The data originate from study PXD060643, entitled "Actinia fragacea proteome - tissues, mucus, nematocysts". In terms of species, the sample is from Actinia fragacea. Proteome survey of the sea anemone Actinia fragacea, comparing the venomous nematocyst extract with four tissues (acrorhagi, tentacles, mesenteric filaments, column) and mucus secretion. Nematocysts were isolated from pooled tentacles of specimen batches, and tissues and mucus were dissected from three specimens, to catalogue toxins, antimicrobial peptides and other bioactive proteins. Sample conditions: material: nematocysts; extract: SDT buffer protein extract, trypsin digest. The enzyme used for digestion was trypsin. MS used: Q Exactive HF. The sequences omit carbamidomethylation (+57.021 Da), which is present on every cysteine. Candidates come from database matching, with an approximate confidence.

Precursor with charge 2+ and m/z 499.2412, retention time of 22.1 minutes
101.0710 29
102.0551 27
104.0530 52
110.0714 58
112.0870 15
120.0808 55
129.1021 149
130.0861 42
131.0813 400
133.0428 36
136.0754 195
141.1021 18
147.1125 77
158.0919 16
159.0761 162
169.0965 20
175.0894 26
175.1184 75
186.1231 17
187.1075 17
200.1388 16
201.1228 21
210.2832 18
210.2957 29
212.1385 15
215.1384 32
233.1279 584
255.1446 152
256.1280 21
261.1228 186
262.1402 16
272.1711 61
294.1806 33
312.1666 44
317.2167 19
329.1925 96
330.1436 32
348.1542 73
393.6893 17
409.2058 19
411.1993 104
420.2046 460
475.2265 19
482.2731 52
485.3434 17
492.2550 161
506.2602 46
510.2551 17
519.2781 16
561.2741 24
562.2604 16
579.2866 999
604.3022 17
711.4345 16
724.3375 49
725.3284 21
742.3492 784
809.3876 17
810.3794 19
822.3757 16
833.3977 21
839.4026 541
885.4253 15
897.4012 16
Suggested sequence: SAPYSYGPR - very strong, 99%
Calculated monoisotopic mass: 996.4665 Da | Precursor mass error: +1.4 ppm | Bond coverage: 7 of 8 | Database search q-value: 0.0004
Peak assignments:
* 175.1184 = y1
* 272.1711 = y2
* 329.1925 = y3
* 492.2550 = y4
* 579.2866 = y5
* 742.3492 = y6
* 839.4026 = y7
* 420.2046 = y7++
* 159.0761 = b2
* 256.1280 = b3
* 158.0919 = y1-NH3
* 255.1446 = y2-NH3
* 312.1666 = y3-NH3
* 475.2265 = y4-NH3
* 561.2741 = y5-H2O
* 562.2604 = y5-NH3
* 724.3375 = y6-H2O
* 725.3284 = y6-NH3
* 822.3757 = y7-NH3
* 411.1993 = y7-H2O++
* 131.0813 = a2
* 141.1021 = int. AP-CO
* 169.0965 = int. AP
* 233.1279 = int. PY-CO
* 261.1228 = int. PY
* 330.1436 = int. PYS-H2O
* 348.1542 = int. PYS
* 112.0870 = immonium R-NH3
* 136.0754 = immonium Y